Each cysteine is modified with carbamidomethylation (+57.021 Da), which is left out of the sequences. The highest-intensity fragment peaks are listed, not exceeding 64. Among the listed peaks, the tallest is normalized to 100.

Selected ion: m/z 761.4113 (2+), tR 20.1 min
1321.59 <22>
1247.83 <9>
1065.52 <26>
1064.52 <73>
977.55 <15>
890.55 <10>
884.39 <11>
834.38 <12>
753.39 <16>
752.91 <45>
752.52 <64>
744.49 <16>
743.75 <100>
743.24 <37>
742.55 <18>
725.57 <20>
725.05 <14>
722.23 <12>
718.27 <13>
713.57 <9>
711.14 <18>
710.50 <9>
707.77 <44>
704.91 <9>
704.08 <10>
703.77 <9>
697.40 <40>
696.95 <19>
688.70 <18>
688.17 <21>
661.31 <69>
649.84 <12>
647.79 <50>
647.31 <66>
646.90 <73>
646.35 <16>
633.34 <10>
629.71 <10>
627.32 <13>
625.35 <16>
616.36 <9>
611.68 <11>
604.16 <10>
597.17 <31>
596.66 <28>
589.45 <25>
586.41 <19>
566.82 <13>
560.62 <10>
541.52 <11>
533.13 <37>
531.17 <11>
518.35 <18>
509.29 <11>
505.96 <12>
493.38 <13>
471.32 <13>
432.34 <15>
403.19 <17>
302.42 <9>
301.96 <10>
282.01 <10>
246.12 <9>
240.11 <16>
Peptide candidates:
1. TVEKSSSDVTNVKK, probability 0.99
Share of listed intensity explained: 30%
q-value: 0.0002
Observed mass: 1520.808 Da
Residues the ladder does not order: S7-D8, T10-K14
Peaks accounted for: {"1064.52": "y10", "661.31": "y12++", "752.52": "precursor-H2O++", "533.13": "y10++", "597.17": "y11++", "1065.52": "y10 iso1", "589.45": "y5", "1321.59": "y12", "711.14": "y13++", "977.55": "y9", "471.32": "y4-NH3", "834.38": "b8", "604.16": "a6", "890.55": "y8", "301.96": "a3"}

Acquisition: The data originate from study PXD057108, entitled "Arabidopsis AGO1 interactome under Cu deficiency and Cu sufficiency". This one is from Arabidopsis thaliana. Protease used: trypsin. Precursors were fragmented using CID; instrument: Orbitrap Fusion. Fragment masses are of low resolution, good to about 0.5 m/z.